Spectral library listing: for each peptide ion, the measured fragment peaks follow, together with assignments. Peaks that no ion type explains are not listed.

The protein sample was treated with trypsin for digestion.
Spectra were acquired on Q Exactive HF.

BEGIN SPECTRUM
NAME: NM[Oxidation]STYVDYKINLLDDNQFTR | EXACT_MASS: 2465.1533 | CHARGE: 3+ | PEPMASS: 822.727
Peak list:
175.119:0.25 "y_1"
198.088:0.22 "b_2-CH4SO"
200.140:0.13 "int IN-CO"
228.134:0.15 "int IN"
235.076:0.12 "int M[Oxidation]S"
245.059:0.13 "b_2-NH3"
262.086:0.96 "b_2"
276.166:0.12 "y_2"
292.164:0.14 "int YK"
378.164:0.18 "int YVD"
432.156:0.11 "b_4-H2O"
520.277:0.12 "int DYKI"
665.339:0.51 "y_5"
666.332:0.11 "y_11-NH3^2+"
780.364:0.51 "y_6"
895.395:0.76 "y_7"
1008.478:0.83 "y_8"
1121.554:0.42 "y_9"
1218.583:0.16 "y_10-NH3"
1235.601:1.00 "y_10"
1348.686:0.50 "y_11"
END SPECTRUM
Assignment confidence: high, 99%

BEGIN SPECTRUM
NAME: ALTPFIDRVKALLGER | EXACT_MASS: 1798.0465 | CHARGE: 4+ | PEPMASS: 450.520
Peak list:
157.134:1.00 "a_2"
171.113:0.17 "int LG"
175.119:0.35 "y_1"
181.097:0.11 "y_3^2+"
185.129:0.38 "b_2"
187.072:0.04 "int GE"
187.143:0.04 "int LT-CO"
199.108:0.06 "int TP"
215.139:0.04 "int LT"
217.134:0.38 "int PF-CO"
245.128:0.13 "int PF"
286.177:0.05 "b_3"
344.159:0.04 "y_3-NH3"
361.184:0.42 "y_3"
474.268:0.36 "y_4"
499.298:0.05 "int DRVK"
521.328:0.06 "y_9^2+"
578.847:0.04 "y_10^2+"
587.351:0.17 "y_5"
635.388:0.15 "y_11^2+"
658.388:0.25 "y_6"
708.917:0.18 "y_12^2+"
786.486:0.05 "y_7"
END SPECTRUM
Assignment confidence: high, 99%